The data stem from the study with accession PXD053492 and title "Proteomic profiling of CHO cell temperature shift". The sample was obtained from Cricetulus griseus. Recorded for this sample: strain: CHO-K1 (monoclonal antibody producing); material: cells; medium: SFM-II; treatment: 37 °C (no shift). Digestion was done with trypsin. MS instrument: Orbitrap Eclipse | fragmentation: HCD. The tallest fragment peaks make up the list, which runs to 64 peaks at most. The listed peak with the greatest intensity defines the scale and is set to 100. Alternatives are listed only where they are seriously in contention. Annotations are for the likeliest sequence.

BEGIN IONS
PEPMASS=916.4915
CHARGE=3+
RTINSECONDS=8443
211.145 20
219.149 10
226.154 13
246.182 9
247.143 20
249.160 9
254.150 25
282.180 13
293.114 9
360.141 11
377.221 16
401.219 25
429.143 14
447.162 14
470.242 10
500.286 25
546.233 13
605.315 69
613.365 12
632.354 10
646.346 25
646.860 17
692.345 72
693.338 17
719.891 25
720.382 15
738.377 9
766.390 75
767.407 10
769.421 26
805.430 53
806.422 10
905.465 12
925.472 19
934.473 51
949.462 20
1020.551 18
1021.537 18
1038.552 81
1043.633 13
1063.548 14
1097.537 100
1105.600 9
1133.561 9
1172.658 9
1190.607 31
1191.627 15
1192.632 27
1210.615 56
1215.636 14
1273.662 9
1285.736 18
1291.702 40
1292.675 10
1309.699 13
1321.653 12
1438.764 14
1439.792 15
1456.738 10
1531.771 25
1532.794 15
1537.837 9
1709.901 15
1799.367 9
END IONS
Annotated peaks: y9 1097.537, b11 1038.552, y6 692.345, y5 605.315, y10 1210.615, y7 805.430, y8 934.473, b14 1291.702, b13 1192.632, y11-H2O(2+) 646.346, int. PGVF 401.219, int. PGV 254.150, int. PGVFV 500.286, int. LP 211.145, int. VF 247.143, b10 925.472, b11-H2O 1020.551, b11-NH3 1021.537, y3 377.221, y15 1709.901, b15 1438.764, y11 1309.699, int. PMM 360.141, int. VF-CO 219.149, y2 246.182, int. YE 293.114, b16 1537.837
Best hit: VANGLLGDQGLPGVFVLYELSPMMVK
How sure: fairly high, 90%
PTMs: none; Chemical formula: C126H203N29O35S2; Mass error: +3.2 ppm; Share of listed intensity explained: 59%; Bonds covered: 13 of 25; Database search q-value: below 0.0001; Protein's organism: Cricetulus griseus; Residues whose order the peaks leave open: V1-G10, P12-G13, P22-M23, V25-K26